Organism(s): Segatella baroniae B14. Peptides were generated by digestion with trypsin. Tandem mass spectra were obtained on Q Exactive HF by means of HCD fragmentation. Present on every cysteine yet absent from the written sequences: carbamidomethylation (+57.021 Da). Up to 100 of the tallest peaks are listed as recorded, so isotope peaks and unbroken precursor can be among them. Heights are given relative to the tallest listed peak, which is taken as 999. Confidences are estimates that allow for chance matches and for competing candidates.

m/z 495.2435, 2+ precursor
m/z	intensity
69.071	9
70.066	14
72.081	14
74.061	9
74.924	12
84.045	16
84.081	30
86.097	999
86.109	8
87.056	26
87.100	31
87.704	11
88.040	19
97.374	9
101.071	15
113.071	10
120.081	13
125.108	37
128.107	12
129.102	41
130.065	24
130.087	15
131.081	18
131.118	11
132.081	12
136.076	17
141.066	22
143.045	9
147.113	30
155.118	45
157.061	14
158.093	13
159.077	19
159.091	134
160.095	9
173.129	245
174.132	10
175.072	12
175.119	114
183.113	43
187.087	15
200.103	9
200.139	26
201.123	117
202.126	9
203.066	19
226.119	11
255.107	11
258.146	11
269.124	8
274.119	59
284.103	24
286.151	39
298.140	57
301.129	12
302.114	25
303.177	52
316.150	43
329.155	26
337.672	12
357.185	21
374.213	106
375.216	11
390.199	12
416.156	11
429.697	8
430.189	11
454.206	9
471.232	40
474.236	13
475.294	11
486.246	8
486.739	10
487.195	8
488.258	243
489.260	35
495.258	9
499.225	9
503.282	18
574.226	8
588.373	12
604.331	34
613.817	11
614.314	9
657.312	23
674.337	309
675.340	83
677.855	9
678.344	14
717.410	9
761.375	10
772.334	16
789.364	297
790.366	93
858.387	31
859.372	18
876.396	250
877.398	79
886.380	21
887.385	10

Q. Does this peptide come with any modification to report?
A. No modifications to list.

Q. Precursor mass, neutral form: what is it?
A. 988.472 Da, where the mass equals 2 times (m/z − 1.00728).

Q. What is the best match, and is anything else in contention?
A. LSDWNAQR, probability 99%

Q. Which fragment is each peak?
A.
Q-17 immonium: 84.045
L/I immonium: 86.097
N immonium: 87.056
L/I immonium 13C: 87.100
D immonium: 88.040
Q immonium: 101.071
y1-17: 158.093
W immonium: 159.091
W immonium 13C: 160.095
a2: 173.129
a2 13C: 174.132
SD-28 internal: 175.072
y1: 175.119
b2-18: 183.113
AQ internal: 200.103
b2: 201.123
b2 13C: 202.126
SD internal: 203.066
DW-28 internal: 274.119
y2-17: 286.151
b3-18: 298.140
WN internal: 301.129
DW internal: 302.114
y2: 303.177
b3: 316.150
y5-17^2: 329.155
y5^2: 337.672
y3-17: 357.185
y3: 374.213
y3 13C: 375.216
DWN internal: 416.156
y7-18^2: 429.697
y7-17^2: 430.189
y4-17: 471.232
DWNA internal: 487.195
y4: 488.258
y4 13C: 489.260
y5-17: 657.312
y5: 674.337
y5 13C: 675.340
y6-17: 772.334
y6: 789.364
y6 13C: 790.366
y7-18: 858.387
y7-17: 859.372
y7: 876.396
y7 13C: 877.398
Likely interfering peptide: GTNITLNEK/2 at m/z 495.27, with y1 147.113, b2 159.077, y3 390.199, y4 503.282, y5 604.331, y6 717.410